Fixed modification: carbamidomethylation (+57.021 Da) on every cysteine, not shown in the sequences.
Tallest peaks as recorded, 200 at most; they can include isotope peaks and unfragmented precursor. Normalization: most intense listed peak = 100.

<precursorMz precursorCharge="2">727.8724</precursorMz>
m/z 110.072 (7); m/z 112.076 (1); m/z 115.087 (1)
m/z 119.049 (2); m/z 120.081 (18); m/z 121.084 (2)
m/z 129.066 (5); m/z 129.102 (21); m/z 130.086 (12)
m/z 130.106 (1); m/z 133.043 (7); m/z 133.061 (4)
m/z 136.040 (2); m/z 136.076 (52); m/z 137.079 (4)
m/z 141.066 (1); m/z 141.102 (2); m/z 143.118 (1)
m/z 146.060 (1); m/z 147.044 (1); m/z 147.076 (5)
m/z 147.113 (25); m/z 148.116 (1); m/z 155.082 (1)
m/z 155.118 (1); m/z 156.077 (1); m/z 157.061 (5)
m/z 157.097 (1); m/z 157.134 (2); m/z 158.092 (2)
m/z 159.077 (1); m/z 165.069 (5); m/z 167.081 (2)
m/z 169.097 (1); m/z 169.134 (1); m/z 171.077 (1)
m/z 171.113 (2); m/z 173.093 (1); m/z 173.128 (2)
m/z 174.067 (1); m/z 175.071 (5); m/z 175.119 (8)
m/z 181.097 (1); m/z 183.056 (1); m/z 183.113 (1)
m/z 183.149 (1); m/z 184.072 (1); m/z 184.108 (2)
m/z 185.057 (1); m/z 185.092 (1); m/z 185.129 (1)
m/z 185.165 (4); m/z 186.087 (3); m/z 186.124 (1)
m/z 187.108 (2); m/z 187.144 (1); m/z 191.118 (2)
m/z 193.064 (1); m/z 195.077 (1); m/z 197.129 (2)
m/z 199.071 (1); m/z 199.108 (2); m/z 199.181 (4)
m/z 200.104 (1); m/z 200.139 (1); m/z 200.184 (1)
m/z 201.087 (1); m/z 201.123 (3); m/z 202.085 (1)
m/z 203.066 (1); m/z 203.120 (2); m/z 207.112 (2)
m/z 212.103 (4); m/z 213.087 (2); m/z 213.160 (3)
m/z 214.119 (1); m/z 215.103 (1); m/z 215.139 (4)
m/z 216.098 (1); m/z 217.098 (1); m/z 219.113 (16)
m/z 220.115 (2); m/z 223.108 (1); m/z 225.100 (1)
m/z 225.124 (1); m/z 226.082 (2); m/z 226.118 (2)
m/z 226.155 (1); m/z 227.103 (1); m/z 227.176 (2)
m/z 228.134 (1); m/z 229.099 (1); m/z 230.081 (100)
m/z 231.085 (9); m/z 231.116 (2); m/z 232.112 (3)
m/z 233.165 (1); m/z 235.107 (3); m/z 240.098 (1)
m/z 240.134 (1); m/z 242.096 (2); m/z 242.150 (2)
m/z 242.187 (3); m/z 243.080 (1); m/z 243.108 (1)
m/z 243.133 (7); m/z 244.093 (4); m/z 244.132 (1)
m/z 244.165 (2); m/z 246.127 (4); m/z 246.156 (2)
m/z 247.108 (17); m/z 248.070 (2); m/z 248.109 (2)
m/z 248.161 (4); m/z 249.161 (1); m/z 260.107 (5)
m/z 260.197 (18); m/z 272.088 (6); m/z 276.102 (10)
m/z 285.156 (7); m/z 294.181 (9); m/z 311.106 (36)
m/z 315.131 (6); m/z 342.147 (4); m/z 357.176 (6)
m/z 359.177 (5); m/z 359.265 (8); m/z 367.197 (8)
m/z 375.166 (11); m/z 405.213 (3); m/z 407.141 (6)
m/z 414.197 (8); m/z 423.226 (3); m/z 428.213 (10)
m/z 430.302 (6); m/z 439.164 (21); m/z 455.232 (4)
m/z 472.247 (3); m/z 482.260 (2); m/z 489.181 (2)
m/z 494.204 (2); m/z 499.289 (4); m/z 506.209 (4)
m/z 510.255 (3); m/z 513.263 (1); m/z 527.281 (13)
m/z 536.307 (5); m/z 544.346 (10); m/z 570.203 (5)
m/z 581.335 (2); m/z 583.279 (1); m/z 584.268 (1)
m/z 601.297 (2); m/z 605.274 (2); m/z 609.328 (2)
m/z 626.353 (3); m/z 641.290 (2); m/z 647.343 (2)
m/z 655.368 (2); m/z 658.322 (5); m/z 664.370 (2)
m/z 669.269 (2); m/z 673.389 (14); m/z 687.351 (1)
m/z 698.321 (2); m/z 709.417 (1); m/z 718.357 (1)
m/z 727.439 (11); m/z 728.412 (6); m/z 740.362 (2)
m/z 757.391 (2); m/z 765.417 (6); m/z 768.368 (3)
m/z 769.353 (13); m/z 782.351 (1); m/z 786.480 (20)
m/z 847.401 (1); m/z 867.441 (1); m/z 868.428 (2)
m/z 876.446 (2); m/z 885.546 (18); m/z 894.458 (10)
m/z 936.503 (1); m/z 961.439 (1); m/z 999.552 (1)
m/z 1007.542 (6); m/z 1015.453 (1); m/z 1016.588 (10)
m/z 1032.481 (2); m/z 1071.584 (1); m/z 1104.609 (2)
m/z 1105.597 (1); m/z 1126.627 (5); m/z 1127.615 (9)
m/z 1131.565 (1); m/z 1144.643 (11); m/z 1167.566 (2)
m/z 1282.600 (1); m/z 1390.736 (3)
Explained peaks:
| m/z | ion |
|---|---|
| 129.102 | y1-H2O |
| 130.086 | y1-NH3 |
| 130.106 | y1-H2O isotope |
| 136.076 | immonium Y |
| 137.079 | immonium Y isotope |
| 147.113 | y1 |
| 148.116 | y1 isotope |
| 242.187 | y2-H2O |
| 247.108 | b2-CH4SO |
| 248.109 | b2-CH4SO isotope |
| 260.197 | y2 |
| 285.156 | NAV internal |
| 311.106 | b2 |
| 315.131 | ENA internal |
| 357.176 | IEN internal |
| 359.177 | QMV internal |
| 359.265 | y3 |
| 375.166 | b3-CH4SO |
| 407.141 | M(+15.99)QM internal |
| 414.197 | ENAV internal |
| 428.213 | IENA internal |
| 430.302 | y4 |
| 439.164 | b3 |
| 506.209 | b4-CH4SO |
| 544.346 | y5 |
| 570.203 | b4 |
| 605.274 | b5-CH4SO |
| 669.269 | b5 |
| 673.389 | y6 |
| 718.357 | b6-CH4SO |
| 782.351 | b6 |
| 786.480 | y7 |
| 847.401 | b7-CH4SO |
| 885.546 | y8 |
| 961.439 | b8-CH4SO |
| 999.552 | y9-NH3 |
| 1016.588 | y9 |
| 1032.481 | b9-CH4SO |
| 1126.627 | y10-H2O |
| 1127.615 | y10-NH3 |
| 1144.643 | y10 |
Best match: YM(+15.99)QMVIENAVIK - 99%
Mods: oxidation on M2
Precursor error: -0.5 ppm
Backbone bonds with an ion: 10 of 11
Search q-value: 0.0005
Observed mass: 1453.730 Da
Order not fixed by the main ion series: Y1-M2

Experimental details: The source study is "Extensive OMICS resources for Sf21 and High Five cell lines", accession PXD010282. The study covers Spodoptera frugiperda and Trichoplusia ni. Recorded for this sample: strain: Sf21; material: cells; extract: tryptic peptides, high pH reversed-phase prefractionated; method: MaxQuant Andromeda peak list, HCD FTMS. Protease for the digest: trypsin. Charge deconvolution was applied to those fragments whose charge was readable.